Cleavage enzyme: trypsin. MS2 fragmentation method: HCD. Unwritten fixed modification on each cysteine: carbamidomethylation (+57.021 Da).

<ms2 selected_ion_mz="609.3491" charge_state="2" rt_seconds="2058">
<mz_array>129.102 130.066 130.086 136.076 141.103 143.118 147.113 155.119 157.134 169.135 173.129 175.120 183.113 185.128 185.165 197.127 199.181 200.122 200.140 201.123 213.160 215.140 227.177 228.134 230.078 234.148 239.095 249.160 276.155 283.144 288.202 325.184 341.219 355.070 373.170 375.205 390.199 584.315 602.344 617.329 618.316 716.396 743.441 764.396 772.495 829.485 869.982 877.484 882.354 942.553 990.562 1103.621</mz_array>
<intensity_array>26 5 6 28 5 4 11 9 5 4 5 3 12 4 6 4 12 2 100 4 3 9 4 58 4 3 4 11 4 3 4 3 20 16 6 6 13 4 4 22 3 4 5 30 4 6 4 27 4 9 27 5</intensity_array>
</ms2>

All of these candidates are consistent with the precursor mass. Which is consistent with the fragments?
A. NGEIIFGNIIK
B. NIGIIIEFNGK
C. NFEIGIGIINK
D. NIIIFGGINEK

Answer D: NIIIFGGINEK.

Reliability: 99%
Peak labels: y(1)-H2O (129.102) | y(1)-NH3 (130.086) | y(1) (147.113) | internal II-CO (199.181) | a(2) (200.140) | internal II (227.177) | b(2) (228.134) | y(2) (276.155) | b(3) (341.219) | y(3)-NH3 (373.170) | internal IFGG (375.205) | y(3) (390.199) | y(6) (617.329) | y(7) (764.396) | y(8) (877.484) | b(9) (942.553) | y(9) (990.562)